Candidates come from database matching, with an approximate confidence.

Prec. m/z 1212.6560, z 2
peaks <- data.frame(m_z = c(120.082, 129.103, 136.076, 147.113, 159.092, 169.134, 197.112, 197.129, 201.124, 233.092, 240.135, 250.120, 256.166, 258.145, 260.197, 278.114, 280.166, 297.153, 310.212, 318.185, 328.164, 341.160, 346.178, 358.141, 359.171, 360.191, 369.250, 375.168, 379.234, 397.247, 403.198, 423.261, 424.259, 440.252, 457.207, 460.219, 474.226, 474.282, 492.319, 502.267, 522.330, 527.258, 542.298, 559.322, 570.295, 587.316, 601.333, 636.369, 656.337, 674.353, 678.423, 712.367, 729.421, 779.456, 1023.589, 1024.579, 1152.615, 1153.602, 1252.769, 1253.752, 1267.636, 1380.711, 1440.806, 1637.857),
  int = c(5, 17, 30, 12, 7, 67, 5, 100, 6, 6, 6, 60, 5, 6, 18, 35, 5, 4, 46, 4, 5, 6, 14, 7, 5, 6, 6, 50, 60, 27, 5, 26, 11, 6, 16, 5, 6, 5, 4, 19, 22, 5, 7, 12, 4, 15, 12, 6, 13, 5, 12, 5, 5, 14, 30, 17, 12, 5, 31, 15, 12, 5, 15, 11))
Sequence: NYPVLSIGSLLDEPFTGVVYLK - confident
Modified residues: none; Error: -0.6 ppm; Intensity explained: 75%; Protein: 4-amino-5-hydroxymethyl-2-methylpyrimidine phosphate synthase (nmt-1, A7UXC1)
Peaks accounted for: 147.113 = y1 +K | 260.197 = y2 +L | 423.261 = y3 +Y | 522.330 = y4 +V | 678.423 = y6 +GV | 779.456 = y7 +T | 1023.589 = y9 +PF | 1152.615 = y10 +E | 1267.636 = y11 +D | 1637.857 = y15 | 278.114 = b2 +NY | 375.168 = b3 +P | 474.226 = b4 +V | 587.316 = b5 +L | 674.353 = b6 +S | 129.103 = y1-18 | 358.141 = b3-17 | 457.207 = b4-17 | 570.295 = b5-17 | 656.337 = b6-18 | 250.120 = a2 | 559.322 = a5 | 169.134 = internal-PV-28 | 197.129 = internal-PV | 201.124 = internal-LS | 240.135 = internal-SIG-18 | 256.166 = internal-GVV | 258.145 = internal-SIG | 310.212 = internal-PVL | 328.164 = internal-PFT-18 | 346.178 = internal-PFT | 360.191 = internal-YPV | 397.247 = internal-PVLS | 403.198 = internal-PFTG | 502.267 = internal-PFTGV | 601.333 = internal-PFTGVV | 120.082 = Imm-F | 136.076 = Imm-Y

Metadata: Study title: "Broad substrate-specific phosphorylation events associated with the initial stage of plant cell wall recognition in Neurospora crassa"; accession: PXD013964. The biological material was derived from Neurospora crassa. The peptides come from proteins digested with trypsin. Source instrument: Q Exactive.